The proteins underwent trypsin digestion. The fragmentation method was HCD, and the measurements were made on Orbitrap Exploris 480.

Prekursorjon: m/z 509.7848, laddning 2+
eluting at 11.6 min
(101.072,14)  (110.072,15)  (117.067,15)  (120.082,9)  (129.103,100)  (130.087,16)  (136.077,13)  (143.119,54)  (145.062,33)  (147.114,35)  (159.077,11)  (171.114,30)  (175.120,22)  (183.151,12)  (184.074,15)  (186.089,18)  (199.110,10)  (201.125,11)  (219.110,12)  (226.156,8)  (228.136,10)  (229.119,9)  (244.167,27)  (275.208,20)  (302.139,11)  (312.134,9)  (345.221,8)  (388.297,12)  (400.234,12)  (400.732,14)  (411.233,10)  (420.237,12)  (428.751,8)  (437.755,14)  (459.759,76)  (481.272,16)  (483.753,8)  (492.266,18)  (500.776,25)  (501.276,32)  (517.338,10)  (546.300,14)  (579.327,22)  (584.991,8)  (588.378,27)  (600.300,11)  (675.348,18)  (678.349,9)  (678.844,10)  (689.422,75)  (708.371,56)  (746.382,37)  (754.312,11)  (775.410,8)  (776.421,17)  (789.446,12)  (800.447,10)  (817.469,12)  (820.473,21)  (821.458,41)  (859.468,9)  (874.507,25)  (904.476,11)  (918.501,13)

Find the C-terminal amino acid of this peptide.
Residue: lysine (K).

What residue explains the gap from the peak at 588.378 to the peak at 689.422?
Measured gap 101.044 versus residue mass 101.048: a match to threonine (T).

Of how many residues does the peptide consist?
The peptide has 10 residues.

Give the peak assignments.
{"129.103": "y1-H2O", "689.422": "y6", "147.114": "y1", "145.062": "b2", "501.276": "parent-NH3++", "588.378": "y5", "500.776": "parent-H2O++", "874.507": "y8", "275.208": "y2", "481.272": "y9++", "130.087": "y1-NH3", "117.067": "a2", "184.074": "b3-H2O", "101.072": "imm Q", "437.755": "y8++", "400.732": "y7-NH3++", "400.234": "y7-H2O++", "388.297": "y3", "517.338": "y4", "800.447": "y7-NH3", "312.134": "b4-H2O", "345.221": "y6++", "428.751": "y8-H2O++"}

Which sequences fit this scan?
GSGQTAEIKK 99%